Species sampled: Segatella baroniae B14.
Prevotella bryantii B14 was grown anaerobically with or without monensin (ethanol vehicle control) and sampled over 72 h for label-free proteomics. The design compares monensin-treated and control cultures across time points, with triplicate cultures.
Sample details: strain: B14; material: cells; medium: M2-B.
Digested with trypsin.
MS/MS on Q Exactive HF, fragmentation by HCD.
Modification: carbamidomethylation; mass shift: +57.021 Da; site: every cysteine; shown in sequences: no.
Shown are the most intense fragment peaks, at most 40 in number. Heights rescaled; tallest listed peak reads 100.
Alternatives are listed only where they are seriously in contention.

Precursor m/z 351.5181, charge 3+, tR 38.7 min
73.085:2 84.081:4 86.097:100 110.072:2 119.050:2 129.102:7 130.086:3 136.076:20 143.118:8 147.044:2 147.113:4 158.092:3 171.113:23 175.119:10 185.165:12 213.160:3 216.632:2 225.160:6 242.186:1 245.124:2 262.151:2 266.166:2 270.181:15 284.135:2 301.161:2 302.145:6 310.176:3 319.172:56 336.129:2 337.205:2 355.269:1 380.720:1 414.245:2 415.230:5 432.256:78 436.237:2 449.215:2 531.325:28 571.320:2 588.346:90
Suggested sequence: YESHLIYK (very strong)
Mods: none; Formula: C50H73N11O14; Explained intensity: 28%; Cleavages seen: 4 of 7; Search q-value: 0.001; Protein match: Aldose 1-epimerase (PBR_2553, D8DYQ8); Organism: Segatella baroniae; Precursor neutral mass: 1051.532 Da; Residues whose order the peaks leave open: Y1-E2, H4-I6
Peak identities: immonium L/I = 86.097 | immonium Y = 136.076 | y1-H2O = 129.102 | immonium K-NH3 = 84.081 | y1 = 147.113 | y2 = 310.176 | y1-NH3 = 130.086 | y7-H2O++ = 436.237 | immonium H = 110.072 | y5++ = 337.205 | y6++ = 380.720
Further peaks fit a co-eluting peptide: LGVIGSR/2 at m/z 351.22, with b2 = 171.113 | y1 = 175.119 | y2 = 262.151 | b3 = 270.181 | y3 = 319.172 | y4 = 432.256 | y5 = 531.325 | y6 = 588.346